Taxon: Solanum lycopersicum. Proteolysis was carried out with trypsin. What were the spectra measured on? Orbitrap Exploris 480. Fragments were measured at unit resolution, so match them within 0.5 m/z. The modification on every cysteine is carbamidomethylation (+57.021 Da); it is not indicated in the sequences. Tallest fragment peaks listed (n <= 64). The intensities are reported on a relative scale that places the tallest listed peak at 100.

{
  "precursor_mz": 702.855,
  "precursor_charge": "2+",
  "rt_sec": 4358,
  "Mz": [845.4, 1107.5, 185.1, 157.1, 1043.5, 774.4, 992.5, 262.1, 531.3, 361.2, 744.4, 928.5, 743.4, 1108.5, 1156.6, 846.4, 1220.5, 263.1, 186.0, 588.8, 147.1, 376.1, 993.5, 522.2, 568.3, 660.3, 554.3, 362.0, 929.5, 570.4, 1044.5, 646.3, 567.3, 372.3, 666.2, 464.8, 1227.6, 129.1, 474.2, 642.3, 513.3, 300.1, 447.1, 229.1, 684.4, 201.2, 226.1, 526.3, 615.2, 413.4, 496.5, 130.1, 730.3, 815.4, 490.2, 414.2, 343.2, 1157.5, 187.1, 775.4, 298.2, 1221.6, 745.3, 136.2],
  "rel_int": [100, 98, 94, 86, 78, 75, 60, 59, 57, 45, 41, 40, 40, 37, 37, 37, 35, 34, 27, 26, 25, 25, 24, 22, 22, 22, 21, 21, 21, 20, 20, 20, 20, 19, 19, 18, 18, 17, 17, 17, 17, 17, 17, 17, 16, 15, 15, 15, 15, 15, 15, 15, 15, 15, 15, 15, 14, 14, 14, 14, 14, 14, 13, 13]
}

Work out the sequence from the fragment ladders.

Precursor m/z 702.855, charge 2+, neutral mass 1403.695 Da.

y series, read from the C-terminus, starting from water plus a proton (19.018):
y1 147.1: +128.1 = K/Q
y2 262.1: +115.0 = D
y3 361.2: +99.1 = V
y4 474.2: +113.0 = L/I
y5 531.3: +57.1 = G
y6 660.3: +129.0 = E
y7 774.4: +114.1 = N
y8 845.4: +71.0 = A
y9 992.5: +147.1 = maybe F, or M(+15.99)
y10 1107.5: +115.0 = D
y11 1220.5: +113.0 = L/I
Gap between the last y ion and the whole peptide (MH+): 184.2 = a gap (could be A + L/I, or P + S, in either order)

The b series is read from the N-terminus and starts from a proton (1.007):
b2 185.1: +184.1 = a gap (could be A + L/I, or P + S, in either order)
b3 298.2: +113.1 = L/I
b4 413.4: +115.2 = D

So far the sequence reads {184.1}LD{147.1}ANEGLVD(K/Q), with masses in place of the unread parts. Each L may be isoleucine.

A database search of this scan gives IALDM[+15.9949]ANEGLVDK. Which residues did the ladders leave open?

IA weighs 184.121, for the gap of 184.1.
M[+15.9949] weighs 147.035, for the gap of 147.1.
The peptide's calculated mass is 1403.697 Da.

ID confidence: secure, 99%
Explained peaks:
129.1	y1-H2O
147.1	y1
157.1	a2
185.1	b2
262.1	y2
298.2	b3
343.2	y3-H2O
361.2	y3
413.4	b4
474.2	y4
513.3	y5-H2O
531.3	y5
554.3	y10²⁺
642.3	y6-H2O
646.3	y12²⁺
660.3	y6
774.4	y7
775.4	y7 M+1
845.4	y8
846.4	y8 M+1
992.5	y9
993.5	y9 M+1
1107.5	y10
1108.5	y10 M+1
1220.5	y11
1221.6	y11 M+1